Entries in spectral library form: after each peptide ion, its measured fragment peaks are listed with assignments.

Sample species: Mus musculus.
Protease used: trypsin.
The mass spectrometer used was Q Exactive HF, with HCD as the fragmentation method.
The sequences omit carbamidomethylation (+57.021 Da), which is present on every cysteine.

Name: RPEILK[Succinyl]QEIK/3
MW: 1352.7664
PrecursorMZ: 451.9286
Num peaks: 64
101.071 6 immonium Q
102.055 20 immonium E
110.071 16
120.081 24
129.102 45 y1-H2O
130.086 38 y1-NH3
136.076 10
147.113 58 y1
157.109 5
175.119 21
183.113 13
184.097 94
185.165 63
195.112 7
197.128 32
201.123 8
202.083 4
213.159 14
215.139 7
217.582 18
240.098 10 internal QE-H2O
242.187 5 y2-H2O
246.145 5
254.161 50 b2
258.108 11 internal QE
258.155 8
260.197 29 y2
262.151 6
288.202 4
290.147 4
304.688 5
315.165 7
322.151 19
332.193 6
342.203 7 internal LK[Succinyl]
353.183 5
355.207 6 a3
357.175 11 internal K[Succinyl]Q
365.191 16 b3-H2O
371.233 16
375.223 15
377.191 10
383.203 100 b3
389.239 11 y3
468.294 26 a4
486.212 13
496.288 65 b4
499.283 13 y4-H2O
500.270 29 y4-NH3
517.297 21 y4
549.239 7
550.261 7
578.253 5
581.376 13 a5
589.367 5
599.299 7 internal LK[Succinyl]QE
609.372 25 b5
626.398 50
645.394 7
689.384 27
710.369 6
745.408 27 y5
837.482 5 b6
858.487 8 y6
Chance of being right: 0.99

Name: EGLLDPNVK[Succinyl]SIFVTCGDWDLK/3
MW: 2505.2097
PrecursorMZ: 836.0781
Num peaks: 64
101.071 14
102.055 9 a1
103.055 6
107.967 7
110.072 37
120.081 100 immonium F
129.102 51 y1-H2O
130.086 7 y1-NH3
136.076 58
147.113 14 y1
155.118 8
159.092 8 immonium W
167.081 7
170.093 7
173.128 10
175.119 9
183.113 8
183.150 13
184.096 35
187.071 12 b2
200.139 20
201.123 12
212.103 34
216.098 10
219.149 11
223.155 8
228.134 13
232.140 8
251.150 7
254.150 6
260.197 18 y2
282.144 6 b3-H2O
283.142 8
293.113 7
298.140 8
300.155 18 b3
304.671 7
311.172 19 internal PNV
328.199 11
333.087 7 internal CGD
367.233 7
375.225 9 y3
426.198 6 internal DPNV
434.135 7 internal TCGD
510.258 8 b5-H2O
511.277 6
521.297 7
528.263 11 b5
539.286 14 internal PNVK[Succinyl]
557.799 6
561.304 14 y4
571.321 11
608.305 13
634.190 6
716.424 7
733.354 16 y6
831.448 6
838.426 10 b8
893.385 13 y7
994.428 25 y8
1041.591 25
1093.496 13 y9
1204.656 9
1240.585 9
Chance of being right: 0.99

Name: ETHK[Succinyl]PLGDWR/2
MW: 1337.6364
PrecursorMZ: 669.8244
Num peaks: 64
110.071 45 immonium H
120.081 5
129.102 7
136.075 3
138.066 2
147.112 3
149.044 3
155.092 16
156.076 2
158.092 2 y1-NH3
159.091 3 immonium W
167.055 4
168.102 2
175.119 16 y1
184.096 21
203.102 2 a2
216.933 8
223.155 2
225.042 3
239.116 4 internal TH
256.138 2
266.160 5
285.009 2
306.119 6
322.150 3
324.129 6
332.135 6
341.017 2
343.017 2
344.169 4 y2-NH3
350.145 20 b3-H2O
355.068 4
357.069 3
359.028 10
361.026 14
361.197 100 y2
366.175 15 internal HK[Succinyl]
367.172 26
368.155 17 b3
383.191 3 internal PLGD
385.182 23
394.154 2
451.195 2
467.225 3 internal THK[Succinyl]
478.240 2
520.253 3
533.242 4 y4
550.259 3
554.779 7 y8++
560.246 2
568.270 4 a4
578.256 12 b4-H2O
596.266 14 b4
611.302 3
619.818 3
646.326 3 y5
660.820 6 parent-H2O++
726.357 3 y6-NH3
743.382 74 y6
748.361 2
871.479 3
971.496 9 y7
978.452 2 b8
1108.550 2 y8
Chance of being right: 0.99

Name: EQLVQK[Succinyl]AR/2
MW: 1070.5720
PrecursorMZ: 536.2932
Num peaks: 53
102.055 5 a1
110.072 1
129.066 13
129.102 3
130.086 2
136.076 4
147.065 1
147.076 4
147.113 1
149.031 1
149.045 32
167.055 15
175.119 7 y1
184.096 4
185.165 4
195.076 1
212.102 3
216.339 8
216.365 3
221.084 6
223.064 7
225.042 2
239.095 7
240.098 19 b2-H2O
241.081 3 b2-NH3
246.156 5 y2
258.108 11 b2
281.051 33
297.082 1
299.061 100
304.698 2
308.161 1
325.187 6
326.967 2
341.018 4
344.976 11
353.182 11 b3-H2O
355.073 1
359.028 15
371.190 3 b3
374.249 2
415.036 30
452.253 1 b4-H2O
474.267 8 y3
502.311 4
503.106 3
584.317 2 y4-H2O
585.298 3 y4-NH3
601.377 3
602.324 20 y4
701.394 13 y5
714.458 3
814.479 12 y6
Chance of being right: 0.99

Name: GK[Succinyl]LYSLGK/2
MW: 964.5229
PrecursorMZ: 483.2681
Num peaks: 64
101.071 2
110.071 8
111.044 2
120.081 10
126.091 1
129.102 28 y1-H2O
130.086 11 y1-NH3
136.076 22 immonium Y
141.102 8
147.113 17 y1
159.091 2
168.101 2
169.097 2
169.133 3
173.127 3 internal SL-CO
175.118 8
183.112 2 internal SL-H2O
183.147 1
184.077 2
184.097 100
186.123 10 y2-H2O
187.108 2 y2-NH3
201.122 2 internal SL
204.113 2
204.134 32 y2
207.112 3
217.136 5
223.107 13 internal YS-CO
223.155 2
235.144 3
240.134 9
241.116 2
244.165 3
249.160 3 internal LY-CO
251.100 3 internal YS
257.113 6
258.142 2 a2
268.128 10 b2-H2O
269.112 6 b2-NH3
277.154 6 internal LY
286.139 36 b2
301.140 3
304.673 3
305.182 2
311.659 3
314.207 3
317.218 17 y3
346.175 8 internal LYS-H2O
364.186 10 internal LYS
369.212 1
381.213 2 b3-H2O
386.236 2 y4-H2O
399.220 4 b3
404.249 25 y4
459.260 2
515.318 2
549.297 2 y5-H2O
567.312 25 y5
571.241 3
622.302 2
659.360 3
680.397 35 y6
690.821 2
719.311 2
Chance of being right: 0.99